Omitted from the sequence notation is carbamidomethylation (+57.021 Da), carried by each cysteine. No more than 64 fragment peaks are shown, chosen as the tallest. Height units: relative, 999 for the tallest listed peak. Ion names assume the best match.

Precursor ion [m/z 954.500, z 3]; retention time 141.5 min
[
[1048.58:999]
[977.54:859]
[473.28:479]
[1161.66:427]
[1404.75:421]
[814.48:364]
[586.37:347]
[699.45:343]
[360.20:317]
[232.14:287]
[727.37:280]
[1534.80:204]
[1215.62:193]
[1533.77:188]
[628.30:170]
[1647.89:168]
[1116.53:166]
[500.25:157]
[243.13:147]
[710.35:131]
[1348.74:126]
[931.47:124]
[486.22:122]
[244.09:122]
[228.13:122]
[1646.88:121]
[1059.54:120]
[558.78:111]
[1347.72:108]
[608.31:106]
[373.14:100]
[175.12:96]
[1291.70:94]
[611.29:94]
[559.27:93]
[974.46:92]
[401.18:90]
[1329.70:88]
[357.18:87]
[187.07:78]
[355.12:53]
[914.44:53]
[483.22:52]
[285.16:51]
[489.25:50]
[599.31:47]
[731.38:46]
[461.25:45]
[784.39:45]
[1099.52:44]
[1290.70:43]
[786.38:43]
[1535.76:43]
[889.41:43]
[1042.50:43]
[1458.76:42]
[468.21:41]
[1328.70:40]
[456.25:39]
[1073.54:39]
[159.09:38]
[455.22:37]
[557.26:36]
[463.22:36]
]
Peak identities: y1 = 175.12, y2 = 232.14, y3 = 360.20, y4 = 473.28, y5 = 586.37, y6 = 699.45, y7 = 814.48, y8 = 977.54, y9 = 1048.58, y10 = 1161.66, y11 = 1290.70, y12 = 1347.72, y13 = 1404.75, y14 = 1533.77, y15 = 1646.88, b2 = 228.13, b5 = 500.25, b6 = 628.30, b7 = 727.37, b8 = 784.39, b9 = 931.47, b11 = 1116.53, b12 = 1215.62, b13 = 1328.70, y4-17 = 456.25, y12-18 = 1329.70, b5-17 = 483.22, b6-17 = 611.29, b7-17 = 710.35, b9-17 = 914.44, b10-17 = 1042.50, b11-17 = 1099.52, internal EG = 187.07, internal LE = 243.13, internal EGG = 244.09, internal QVG = 285.16, internal LEGG = 357.18, internal EGGE = 373.14, internal QSGQ = 401.18, internal IAYD = 463.22, y15 13C = 1647.89
Leading candidate: VQSGQQVGFQGVLEGGEIAYDILLQGR
Probability: 0.75
Alternatives: VQSGQQVGFQGVIEGGEIAYDILLQGR 0.25
Mass alone cannot separate the I and L versions.
Observed mass: 2860.478 Da

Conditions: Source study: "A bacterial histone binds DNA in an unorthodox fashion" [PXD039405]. The sample: organism: Bdellovibrio bacteriovorus; material: cells; extract: whole cell extract; method: Q Exactive, HCD, 120 min gradient. Peptides were generated by digestion with trypsin. Fragmentation: HCD.